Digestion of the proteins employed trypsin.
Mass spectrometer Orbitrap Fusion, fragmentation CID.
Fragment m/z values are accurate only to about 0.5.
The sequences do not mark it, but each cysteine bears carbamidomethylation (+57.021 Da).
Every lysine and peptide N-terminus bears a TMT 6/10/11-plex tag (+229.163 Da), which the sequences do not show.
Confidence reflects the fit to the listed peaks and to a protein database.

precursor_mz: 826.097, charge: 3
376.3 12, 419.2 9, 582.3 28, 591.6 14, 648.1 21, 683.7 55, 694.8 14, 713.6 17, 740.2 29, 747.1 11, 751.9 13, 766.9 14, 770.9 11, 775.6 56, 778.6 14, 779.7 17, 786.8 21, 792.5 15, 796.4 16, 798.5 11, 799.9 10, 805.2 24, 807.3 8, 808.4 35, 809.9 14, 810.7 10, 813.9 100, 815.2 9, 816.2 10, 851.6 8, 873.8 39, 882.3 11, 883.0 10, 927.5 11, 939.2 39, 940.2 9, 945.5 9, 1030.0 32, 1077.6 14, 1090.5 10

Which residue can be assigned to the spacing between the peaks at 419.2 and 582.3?
Measured gap 163.1 versus residue mass 163.1: a match to tyrosine (Y).

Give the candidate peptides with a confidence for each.
QNEQMHALLAIALTMYPM(+15.99)R
P(correct): 0.98

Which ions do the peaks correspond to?
y3 419.2, y4 582.3, b9(2+) 648.1, b10(2+) 683.7, y5 713.6, b11(2+) 740.2, b12(2+) 775.6, y6-H2O 796.4, b14(2+) 883.0, y7 927.5, b16(2+) 1030.0

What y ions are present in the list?
y3, y4, y5 and y7.

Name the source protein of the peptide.
Eukaryotic translation initiation factor 3 subunit L (EIF3L, Q9Y262), residues 363 to 381.